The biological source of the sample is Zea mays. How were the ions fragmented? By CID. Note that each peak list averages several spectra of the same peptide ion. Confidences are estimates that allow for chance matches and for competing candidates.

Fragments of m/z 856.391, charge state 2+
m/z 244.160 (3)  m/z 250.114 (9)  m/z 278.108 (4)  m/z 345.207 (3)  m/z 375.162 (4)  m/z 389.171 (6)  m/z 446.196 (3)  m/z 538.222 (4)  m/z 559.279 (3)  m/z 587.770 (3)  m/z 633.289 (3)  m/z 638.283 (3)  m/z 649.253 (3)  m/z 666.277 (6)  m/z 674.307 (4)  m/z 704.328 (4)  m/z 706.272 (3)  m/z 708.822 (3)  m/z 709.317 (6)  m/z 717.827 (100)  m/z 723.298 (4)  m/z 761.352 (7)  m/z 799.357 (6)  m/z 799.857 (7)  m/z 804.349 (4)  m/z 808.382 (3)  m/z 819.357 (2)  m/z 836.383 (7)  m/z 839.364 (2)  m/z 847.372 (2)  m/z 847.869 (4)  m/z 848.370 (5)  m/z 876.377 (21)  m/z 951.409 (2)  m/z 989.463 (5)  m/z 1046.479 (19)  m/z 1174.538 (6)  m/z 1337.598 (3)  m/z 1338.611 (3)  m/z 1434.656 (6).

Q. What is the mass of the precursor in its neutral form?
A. 1710.767 Da = 2 × (m/z − 1.00728).

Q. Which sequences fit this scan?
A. {"NYPYQGLN[Deamidated]GAC[Carbamidomethyl]QTPK": "confident, 99%"}

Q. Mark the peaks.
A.
- y2, 244.160
- a2, 250.114
- b2, 278.108
- y3, 345.207
- b3, 375.162
- internal-PYQ, 389.171
- internal-PYQG, 446.196
- b4, 538.222
- internal-PYQGL, 559.279
- y11(2+), 587.770
- y5, 633.289
- a5, 638.283
- b5-NH3, 649.253
- b5, 666.277
- internal-PYQGLN[Deamidated], 674.307
- y6, 704.328
- b6-NH3, 706.272
- y13-H2O(2+), 708.822
- y13-NH3(2+), 709.317
- y13(2+), 717.827
- b6, 723.298
- y7, 761.352
- y14(2+), 799.357
- y14(2+) iso1, 799.857
- a7, 808.382
- b7-NH3, 819.357
- b7, 836.383
- precursor-H2O(2+), 847.372
- precursor-NH3(2+), 847.869
- precursor-NH3(2+) iso1, 848.370
- y8, 876.377
- b8, 951.409
- y9, 989.463
- y10, 1046.479
- y11, 1174.538
- y12, 1337.598
- y12 iso1, 1338.611
- y13, 1434.656